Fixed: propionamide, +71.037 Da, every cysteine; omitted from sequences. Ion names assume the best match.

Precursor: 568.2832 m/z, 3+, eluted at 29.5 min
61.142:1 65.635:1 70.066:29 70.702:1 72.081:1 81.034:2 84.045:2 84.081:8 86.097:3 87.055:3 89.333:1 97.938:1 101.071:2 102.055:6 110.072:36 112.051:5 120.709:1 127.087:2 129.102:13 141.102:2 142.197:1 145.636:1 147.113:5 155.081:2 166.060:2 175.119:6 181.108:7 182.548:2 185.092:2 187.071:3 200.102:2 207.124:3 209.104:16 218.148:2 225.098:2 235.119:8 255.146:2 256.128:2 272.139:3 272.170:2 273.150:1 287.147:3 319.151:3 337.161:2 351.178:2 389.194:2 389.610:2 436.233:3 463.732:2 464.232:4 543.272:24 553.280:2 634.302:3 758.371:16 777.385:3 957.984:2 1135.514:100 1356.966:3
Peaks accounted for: 175.119 = y1 +R, 272.170 = y2 +P, 543.272 = y4 +PC, 272.139 = y4++, 777.385 = y6 +PH, 389.194 = y6++, 634.302 = y12++, 209.104 = b2 +HA, 337.161 = b3 +Q, 436.233 = b4 +V, 287.147 = b5++ +H, 351.178 = b7++ +AG, 758.371 = b8 +G, 463.732 = b10++ +PA, 255.146 = y2-NH3, 319.151 = b3-H2O, 181.108 = a2, 127.087 = internal-GP-CO, 155.081 = internal-GP, 200.102 = internal-AQ, 207.124 = internal-PH-CO, 235.119 = internal-PH, 70.066 = P immonium, 72.081 = V immonium, 84.045 = Q-NH3 immonium, 101.071 = Q immonium, 110.072 = H immonium
Rank 1: HAQVHAGGPAPHPCPR [very strong]
Modified residues: only the fixed ones; Chemical formula: C73H111N27O19S; Explained intensity: 50%; Backbone bonds with an ion: 10 of 15; Protein match: Zinc finger protein 579 (ZNF579, Q8NAF0); Residues: 430-445; Protein's organism: Homo sapiens; Order not shown by the fragments: H1-A2, A6-G7, P9-A10, P11-H12, P13-C14

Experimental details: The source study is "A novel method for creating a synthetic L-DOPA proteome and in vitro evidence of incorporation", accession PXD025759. organism=Homo sapiens. The proteins underwent trypsin digestion. Instrument of acquisition: Q Exactive.